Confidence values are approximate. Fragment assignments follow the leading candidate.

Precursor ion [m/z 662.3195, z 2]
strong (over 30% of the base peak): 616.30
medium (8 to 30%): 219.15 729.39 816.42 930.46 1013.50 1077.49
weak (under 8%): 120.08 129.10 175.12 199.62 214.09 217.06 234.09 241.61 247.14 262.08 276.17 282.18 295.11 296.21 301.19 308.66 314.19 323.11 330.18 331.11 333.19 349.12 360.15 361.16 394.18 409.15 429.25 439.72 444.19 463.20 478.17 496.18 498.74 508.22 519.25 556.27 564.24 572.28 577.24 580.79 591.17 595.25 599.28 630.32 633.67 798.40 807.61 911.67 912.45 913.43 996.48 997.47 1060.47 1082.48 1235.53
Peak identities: Imm-F 120.08; y1 175.12; a2 219.15; int(M[Oxidation]N-CO) 234.09; b2 247.14; int(M[Oxidation]N) 262.08; y2 276.17; int(FM[Oxidation]) 295.11; y6²⁺ 308.66; b3-CH4SO 330.18; int(M[Oxidation]NS-H2O) 331.11; y3 333.19; int(M[Oxidation]NS) 349.12; b3 394.18; int(FM[Oxidation]N) 409.15; int(FM[Oxidation]NS) 496.18; b4 508.22; y5 519.25; b5-H2O 577.24; b5 595.25; y6-NH3 599.28; y6 616.30; prec-CH4SO²⁺ 630.32; y7 729.39; y8-H2O 798.40; y8 816.42; y9-H2O 912.45; y9-NH3 913.43; y9 930.46; y10-CH4SO 1013.50; y10-NH3 1060.47; y10 1077.49
Top hit: VFM[Oxidation]NSIPGEGTR
Estimated probability: 99%
PTMs: oxidation on M3
Elemental formula: C56H90N16O19S
Precursor mass error: -3.4 ppm
Matched intensity: 83%
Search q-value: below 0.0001
Protein match: Oxygen sensor histidine kinase NreB (Fjoh_4627, A5FAZ2)
Location: 583-594
Protein's organism: Flavobacterium johnsoniae
Residues the ladder does not order: V1-F2, G8-E9

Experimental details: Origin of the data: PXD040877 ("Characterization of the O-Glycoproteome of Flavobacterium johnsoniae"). The sample under study is from Flavobacterium johnsoniae UW101. Sample conditions: strain: UW101; extract: SDS-PAGE gel bands, trypsin digest. Digestion of the proteins employed trypsin. Acquisition was done on Orbitrap Fusion Lumos.